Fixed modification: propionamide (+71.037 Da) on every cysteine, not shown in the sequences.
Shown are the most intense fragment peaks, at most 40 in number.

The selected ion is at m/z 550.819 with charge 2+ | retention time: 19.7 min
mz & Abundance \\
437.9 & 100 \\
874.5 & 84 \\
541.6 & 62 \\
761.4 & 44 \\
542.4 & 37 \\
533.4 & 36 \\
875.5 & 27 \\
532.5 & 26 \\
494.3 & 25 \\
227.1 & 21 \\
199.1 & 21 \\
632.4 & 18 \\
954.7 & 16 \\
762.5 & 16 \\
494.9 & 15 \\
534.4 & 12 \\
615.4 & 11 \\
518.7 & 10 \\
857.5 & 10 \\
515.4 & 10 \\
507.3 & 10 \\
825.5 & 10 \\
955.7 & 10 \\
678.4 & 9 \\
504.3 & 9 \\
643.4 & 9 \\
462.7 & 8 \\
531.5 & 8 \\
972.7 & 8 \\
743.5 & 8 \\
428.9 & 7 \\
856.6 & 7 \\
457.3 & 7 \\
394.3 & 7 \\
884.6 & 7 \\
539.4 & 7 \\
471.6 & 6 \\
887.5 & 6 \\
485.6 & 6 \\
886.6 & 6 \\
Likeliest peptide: LLLEQNKDK
Chance of being right: 0.99
Mods: none | Formula: C48H85N13O16 | Matched intensity: 66% | Bonds covered: 6 of 8 | Order not shown by the fragments: N6-D8
Fragment ions: y7^2+ 437.9, y7 874.5, prec-H2O^2+ 541.6, y6 761.4, y7 iso1 875.5, y8^2+ 494.3, b2 227.1, a2 199.1, y5 632.4, b8 954.7, y6 iso1 762.5, y5-NH3 615.4, y7-NH3 857.5, b8 iso1 955.7, y4 504.3, y6-H2O 743.5, y7-H2O^2+ 428.9, y7-H2O 856.6

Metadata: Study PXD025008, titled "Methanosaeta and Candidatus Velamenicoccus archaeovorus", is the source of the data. Recorded for this sample: run type: fraction series; organism: Methanosaeta and Candidatus Velamenicoccus archaeovorus (enrichment culture); material: cells; medium: methanogenic medium with limonene as carbon source; extract: 10 000 S pellet (10kS cells); fraction: gel slice 02. Peptides were generated by digestion with trypsin. Acquisition details: instrument LTQ Orbitrap Velos, fragmentation CID. Fragment masses are of low resolution, good to about 0.5 m/z.